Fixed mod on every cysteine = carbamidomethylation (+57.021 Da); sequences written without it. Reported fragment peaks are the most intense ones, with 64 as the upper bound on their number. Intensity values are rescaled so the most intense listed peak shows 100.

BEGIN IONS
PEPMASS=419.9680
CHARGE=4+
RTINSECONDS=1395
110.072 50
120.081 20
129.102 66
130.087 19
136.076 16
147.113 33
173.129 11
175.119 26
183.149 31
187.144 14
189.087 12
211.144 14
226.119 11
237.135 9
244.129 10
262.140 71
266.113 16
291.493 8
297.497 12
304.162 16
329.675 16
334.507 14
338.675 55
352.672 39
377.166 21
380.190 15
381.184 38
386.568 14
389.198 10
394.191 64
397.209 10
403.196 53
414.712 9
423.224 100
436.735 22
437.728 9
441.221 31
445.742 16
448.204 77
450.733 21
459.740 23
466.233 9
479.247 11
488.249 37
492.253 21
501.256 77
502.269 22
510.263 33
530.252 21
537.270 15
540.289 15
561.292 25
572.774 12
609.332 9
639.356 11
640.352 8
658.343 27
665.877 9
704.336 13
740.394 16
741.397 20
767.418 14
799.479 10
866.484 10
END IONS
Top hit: HRSWHTLTPIADDK, probability 99%
Modifications: none | Molecular formula: C74H113N23O22 | Monoisotopic mass: 1675.8431 Da | Cleavages seen: 9 of 13 | Measured neutral mass: 1675.843 Da | Stretches of unproven order: H1-H5
Peak labels:
147.113: y1
262.140: y2
377.166: y3
189.087: y3++
448.204: y4
561.292: y5
658.343: y6
329.675: y6++
436.735: y8++
704.336: b5
352.672: b5++
403.196: b6++
459.740: b7++
510.263: b8++
129.102: y1-H2O
130.087: y1-NH3
244.129: y2-H2O
394.191: b6-H2O++
450.733: b7-H2O++
501.256: b8-H2O++
183.149: int. PI-CO
211.144: int. PI
397.209: int. PIAD
110.072: imm H
Probably mixed in: KDTLNVHVQVVHER/4 at m/z 419.23, with y1 175.119, y2 304.162, y3 441.221, y4 540.289, y5 639.356, y6 767.418, y7 866.484

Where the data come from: Sample details: run type: standard. Fragmentation was carried out by HCD. These are synthetic peptides, not a digest.